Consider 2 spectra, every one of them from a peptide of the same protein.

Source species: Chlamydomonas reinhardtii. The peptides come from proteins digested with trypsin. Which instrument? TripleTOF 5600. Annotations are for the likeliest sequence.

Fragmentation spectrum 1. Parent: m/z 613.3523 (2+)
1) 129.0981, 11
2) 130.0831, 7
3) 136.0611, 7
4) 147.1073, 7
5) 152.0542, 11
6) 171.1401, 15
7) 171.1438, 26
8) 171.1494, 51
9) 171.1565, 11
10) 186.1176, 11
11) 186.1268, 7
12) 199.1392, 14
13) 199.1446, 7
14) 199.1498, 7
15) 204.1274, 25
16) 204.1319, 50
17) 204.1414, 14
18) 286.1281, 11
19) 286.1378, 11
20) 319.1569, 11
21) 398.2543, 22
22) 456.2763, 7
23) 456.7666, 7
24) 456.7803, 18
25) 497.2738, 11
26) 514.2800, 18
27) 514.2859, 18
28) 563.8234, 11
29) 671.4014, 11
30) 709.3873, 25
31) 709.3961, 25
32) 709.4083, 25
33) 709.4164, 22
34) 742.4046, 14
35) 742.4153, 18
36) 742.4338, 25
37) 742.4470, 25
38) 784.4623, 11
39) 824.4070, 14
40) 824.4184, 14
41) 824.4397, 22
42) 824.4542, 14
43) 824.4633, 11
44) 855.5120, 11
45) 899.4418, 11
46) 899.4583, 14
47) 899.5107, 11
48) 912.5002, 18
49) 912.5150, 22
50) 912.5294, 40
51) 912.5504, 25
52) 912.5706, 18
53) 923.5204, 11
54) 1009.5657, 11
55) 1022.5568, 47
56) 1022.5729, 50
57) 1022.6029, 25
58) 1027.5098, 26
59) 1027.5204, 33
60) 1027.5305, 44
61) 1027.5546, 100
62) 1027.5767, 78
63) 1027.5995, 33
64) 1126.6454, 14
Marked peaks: 204.1319: y(2) | 319.1569: y(3) | 742.4153: y(7) | 855.5120: y(8) | 912.5294: y(9) | 456.7666: y(9)++ | 1027.5546: y(10) | 514.2800: y(10)++ | 563.8234: y(11)++ | 199.1446: b(2) | 1022.5568: b(10) | 497.2738: y(5)-H2O | 171.1494: a(2) | 286.1378: int DGL
Best hit: VVDGLARPVDGK (0.99)

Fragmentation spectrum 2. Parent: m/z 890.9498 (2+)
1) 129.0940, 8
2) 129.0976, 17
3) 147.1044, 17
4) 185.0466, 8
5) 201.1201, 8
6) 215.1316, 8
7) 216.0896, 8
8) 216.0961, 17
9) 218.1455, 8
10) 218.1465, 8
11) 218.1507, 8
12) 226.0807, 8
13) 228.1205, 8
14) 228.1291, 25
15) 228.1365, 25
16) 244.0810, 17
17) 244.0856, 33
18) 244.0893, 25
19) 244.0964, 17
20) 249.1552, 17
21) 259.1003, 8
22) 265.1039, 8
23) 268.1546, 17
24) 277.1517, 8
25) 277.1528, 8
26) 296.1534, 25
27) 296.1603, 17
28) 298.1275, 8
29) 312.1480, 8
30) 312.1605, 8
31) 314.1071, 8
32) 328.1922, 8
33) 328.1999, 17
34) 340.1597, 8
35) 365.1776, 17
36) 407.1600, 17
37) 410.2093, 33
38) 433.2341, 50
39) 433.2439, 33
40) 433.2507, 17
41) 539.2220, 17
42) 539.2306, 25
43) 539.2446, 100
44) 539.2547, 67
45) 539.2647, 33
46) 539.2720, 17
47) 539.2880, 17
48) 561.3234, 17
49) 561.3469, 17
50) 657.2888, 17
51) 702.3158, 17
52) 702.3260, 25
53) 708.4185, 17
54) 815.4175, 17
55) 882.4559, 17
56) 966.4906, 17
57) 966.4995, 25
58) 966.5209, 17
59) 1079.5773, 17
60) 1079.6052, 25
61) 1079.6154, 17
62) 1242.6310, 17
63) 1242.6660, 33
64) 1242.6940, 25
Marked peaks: 218.1507: y(2) | 433.2439: y(4) | 966.4906: y(8) | 1079.5773: y(9) | 1242.6310: y(10) | 296.1603: b(3) | 410.2093: b(4) | 539.2446: b(5) | 702.3158: b(6) | 201.1201: y(2)-NH3 | 328.1999: y(3)-H2O | 407.1600: int NEY
Best hit: [Gln->pyro-Glu]-QAINEYLEEFKSQAK (0.99)

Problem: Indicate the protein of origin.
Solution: ATP synthase subunit alpha, chloroplastic (atpA, P26526).

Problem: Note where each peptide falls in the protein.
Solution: VVDGLARPVDGK (108-119), QAINEYLEEFKSQAK (492-506).

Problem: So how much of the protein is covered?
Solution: Out of 508 residues, 27; that is 5%.